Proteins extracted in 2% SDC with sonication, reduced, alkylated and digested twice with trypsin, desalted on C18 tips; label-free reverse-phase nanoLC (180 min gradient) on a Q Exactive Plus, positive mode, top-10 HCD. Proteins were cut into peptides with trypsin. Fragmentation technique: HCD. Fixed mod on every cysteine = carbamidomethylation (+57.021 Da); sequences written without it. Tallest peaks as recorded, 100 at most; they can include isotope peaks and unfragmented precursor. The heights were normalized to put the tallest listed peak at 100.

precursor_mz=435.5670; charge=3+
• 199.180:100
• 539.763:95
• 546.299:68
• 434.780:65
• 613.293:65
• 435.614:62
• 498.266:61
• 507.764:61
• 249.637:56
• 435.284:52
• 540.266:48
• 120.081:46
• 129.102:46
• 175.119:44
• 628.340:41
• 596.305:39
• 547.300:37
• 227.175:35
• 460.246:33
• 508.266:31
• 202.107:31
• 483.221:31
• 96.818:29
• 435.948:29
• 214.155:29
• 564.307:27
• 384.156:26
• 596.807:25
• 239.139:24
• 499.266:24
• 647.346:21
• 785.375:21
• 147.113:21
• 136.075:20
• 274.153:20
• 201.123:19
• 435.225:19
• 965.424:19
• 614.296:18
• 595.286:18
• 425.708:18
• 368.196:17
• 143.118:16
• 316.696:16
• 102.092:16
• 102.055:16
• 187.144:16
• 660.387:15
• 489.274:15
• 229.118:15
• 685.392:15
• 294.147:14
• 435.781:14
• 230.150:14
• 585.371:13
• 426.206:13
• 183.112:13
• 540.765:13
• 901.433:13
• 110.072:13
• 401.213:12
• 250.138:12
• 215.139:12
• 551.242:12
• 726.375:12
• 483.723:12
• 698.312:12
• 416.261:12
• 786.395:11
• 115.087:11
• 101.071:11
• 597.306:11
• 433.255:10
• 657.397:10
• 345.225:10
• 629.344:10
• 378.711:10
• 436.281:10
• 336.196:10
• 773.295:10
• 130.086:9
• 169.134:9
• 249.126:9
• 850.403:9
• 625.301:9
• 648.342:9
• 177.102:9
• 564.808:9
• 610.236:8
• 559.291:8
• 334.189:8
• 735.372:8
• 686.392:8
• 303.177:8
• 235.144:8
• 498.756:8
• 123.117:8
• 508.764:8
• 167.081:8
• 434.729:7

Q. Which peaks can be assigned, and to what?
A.
imm. E: 102.055
y1-H2O: 129.102
y1-NH3: 130.086
y1: 147.113
a2: 199.180
b2: 227.175
y2-CH4SO: 230.150
y2: 294.147
y6-CH4SO++: 336.196
y6++: 368.196
y7++: 425.708
y7++ iso1: 426.206
y8++: 483.221
y8++ iso1: 483.723
y9-CH4SO++: 507.764
y9-CH4SO++ iso1: 508.266
y9-CH4SO++ iso2: 508.764
y9++: 539.763
y9++ iso1: 540.266
y9++ iso2: 540.765
y10-CH4SO++: 564.307
y10-CH4SO++ iso1: 564.808
y10++: 596.305
y10++ iso1: 596.807
y10++ iso2: 597.306
y7: 850.403
y8-CH4SO: 901.433
y8: 965.424

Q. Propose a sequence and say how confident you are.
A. ILLDDGRVEM[Oxidation]K (almost certain)

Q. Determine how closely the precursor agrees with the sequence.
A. The m/z should be 435.5675 in theory, so the error is -1.1 ppm.

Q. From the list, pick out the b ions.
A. b2.